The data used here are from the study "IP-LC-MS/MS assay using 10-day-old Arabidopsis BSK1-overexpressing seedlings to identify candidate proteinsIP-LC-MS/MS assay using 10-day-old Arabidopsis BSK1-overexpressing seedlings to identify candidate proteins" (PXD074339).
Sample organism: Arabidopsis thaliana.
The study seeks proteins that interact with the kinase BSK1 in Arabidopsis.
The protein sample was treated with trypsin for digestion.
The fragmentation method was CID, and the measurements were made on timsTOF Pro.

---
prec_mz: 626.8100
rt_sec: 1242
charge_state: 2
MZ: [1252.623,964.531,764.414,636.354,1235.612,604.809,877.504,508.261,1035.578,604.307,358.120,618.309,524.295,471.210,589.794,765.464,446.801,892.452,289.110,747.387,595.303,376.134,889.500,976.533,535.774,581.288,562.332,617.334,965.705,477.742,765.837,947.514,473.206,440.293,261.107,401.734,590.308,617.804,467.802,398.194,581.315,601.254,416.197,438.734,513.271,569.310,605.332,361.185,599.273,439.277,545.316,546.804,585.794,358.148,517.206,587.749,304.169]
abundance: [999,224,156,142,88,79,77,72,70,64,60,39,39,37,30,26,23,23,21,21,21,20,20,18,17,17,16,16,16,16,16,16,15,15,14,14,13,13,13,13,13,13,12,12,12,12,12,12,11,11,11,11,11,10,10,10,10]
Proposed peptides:
  (cam)-C(cam)ASIQKFGER: 0.45
  (cam)-C(cam)ASLQKFGER: 0.45
Identified fragments for the first candidate:
* 261.107 = a2
* 304.169 = y2
* 358.120 = b3-H2O
* 361.185 = y3
* 376.134 = b3
* 471.210 = b4-H2O
* 508.261 = y4
* 599.273 = b5-H2O
* 617.804 = prec-H2O²⁺
* 618.309 = prec-NH3²⁺
* 636.354 = y5
* 747.387 = y6-NH3
* 764.414 = y6
* 877.504 = y7
* 892.452 = b7
* 947.514 = y8-NH3
* 964.531 = y8
* 1035.578 = y9
* 1252.623 = prec